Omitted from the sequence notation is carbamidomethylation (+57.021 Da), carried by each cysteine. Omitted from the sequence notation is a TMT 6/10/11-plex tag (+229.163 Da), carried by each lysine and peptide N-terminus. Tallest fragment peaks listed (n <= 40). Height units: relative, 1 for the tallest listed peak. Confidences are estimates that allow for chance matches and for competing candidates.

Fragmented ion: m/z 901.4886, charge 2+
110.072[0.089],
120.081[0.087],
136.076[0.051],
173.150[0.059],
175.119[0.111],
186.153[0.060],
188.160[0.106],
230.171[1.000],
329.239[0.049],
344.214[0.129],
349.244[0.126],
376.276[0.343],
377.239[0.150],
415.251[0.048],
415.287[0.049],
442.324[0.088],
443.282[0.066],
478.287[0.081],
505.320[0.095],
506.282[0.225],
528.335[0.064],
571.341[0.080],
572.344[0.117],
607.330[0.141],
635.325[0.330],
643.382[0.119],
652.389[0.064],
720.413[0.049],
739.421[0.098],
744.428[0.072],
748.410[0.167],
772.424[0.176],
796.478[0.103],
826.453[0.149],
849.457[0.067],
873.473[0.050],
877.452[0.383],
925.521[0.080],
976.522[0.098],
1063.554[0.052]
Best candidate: FEELEVSSFEK (99%)
Modifications: only the fixed ones; Share of listed intensity explained: 69%; Protein match: 3-ketodihydrosphingosine reductase (Kdsr, Q6GV12); Neutral mass: 1800.963 Da
Fragment assignments: 230.171 (tag ion), 877.452 (b5), 376.276 (y1), 635.325 (b3), 506.282 (b2), 748.410 (b4), 377.239 (b1), 826.453 (y5), 607.330 (a3), 349.244 (a1), 976.522 (b6), 739.421 (y4), 505.320 (y2), 120.081 (imm(F)), 478.287 (a2), 925.521 (y6), 849.457 (a5), 652.389 (y3), 1063.554 (b7), 720.413 (a4)

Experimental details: Organism: Mus musculus. Protein cleavage by trypsin. Instrument for these spectra: Q Exactive HF.